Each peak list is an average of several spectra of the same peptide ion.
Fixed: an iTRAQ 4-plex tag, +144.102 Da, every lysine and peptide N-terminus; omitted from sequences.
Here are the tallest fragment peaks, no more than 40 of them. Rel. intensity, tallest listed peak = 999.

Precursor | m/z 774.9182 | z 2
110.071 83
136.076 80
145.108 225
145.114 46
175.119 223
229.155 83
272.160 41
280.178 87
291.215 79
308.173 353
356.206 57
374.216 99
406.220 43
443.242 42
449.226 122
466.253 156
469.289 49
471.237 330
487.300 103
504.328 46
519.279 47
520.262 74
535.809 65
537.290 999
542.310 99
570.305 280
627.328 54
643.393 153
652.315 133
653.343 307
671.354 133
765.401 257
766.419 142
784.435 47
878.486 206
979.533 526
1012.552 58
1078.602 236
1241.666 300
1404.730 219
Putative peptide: YYVTIIDAPGHR
Estimated confidence: high, 99%
Modified residues: only the fixed ones; Explained intensity: 80%
Ion assignments: 110.071 [imm. H], 136.076 [imm. Y], 145.108 [tag ion], 175.119 [y1], 280.178 [a1], 308.173 [b1], 443.242 [a2], 449.226 [y4-17], 466.253 [y4], 471.237 [b2], 520.262 [y5-17], 537.290 [y5], 542.310 [a3], 570.305 [b3], 652.315 [y6], 653.343 [b4-18], 671.354 [b4], 765.401 [y7], 784.435 [b5], 878.486 [y8], 979.533 [y9], 1012.552 [b7], 1078.602 [y10], 1241.666 [y11]

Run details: The sample material stems from Plasmodium falciparum. How were the ions fragmented? By HCD.